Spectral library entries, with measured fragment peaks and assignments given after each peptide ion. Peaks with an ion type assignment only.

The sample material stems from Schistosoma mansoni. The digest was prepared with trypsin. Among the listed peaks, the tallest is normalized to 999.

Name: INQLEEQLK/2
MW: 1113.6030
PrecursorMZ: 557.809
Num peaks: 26
84.045 121 immonium E-H2O
84.081 204 immonium K-NH3
86.097 999 immonium L/I
87.056 58 immonium N
101.071 138 immonium Q
102.055 75 immonium E
129.102 232 y1-H2O
130.086 100 y1-NH3
147.113 143 y1
200.139 32 a2
211.107 41 b2-NH3
228.134 75 b2
260.196 60 y2
339.166 28 b3-NH3
356.192 34 b3
369.138 36 internal-EEQ-H2O
371.230 29 y3-NH3
387.150 29 internal-EEQ
388.255 27 y3
499.290 28 y4-H2O
517.298 144 y4
628.326 57 y5-H2O
646.341 91 y5
759.424 77 y6
869.467 40 y7-H2O
870.454 40 y7-NH3
Estimated probability: 0.99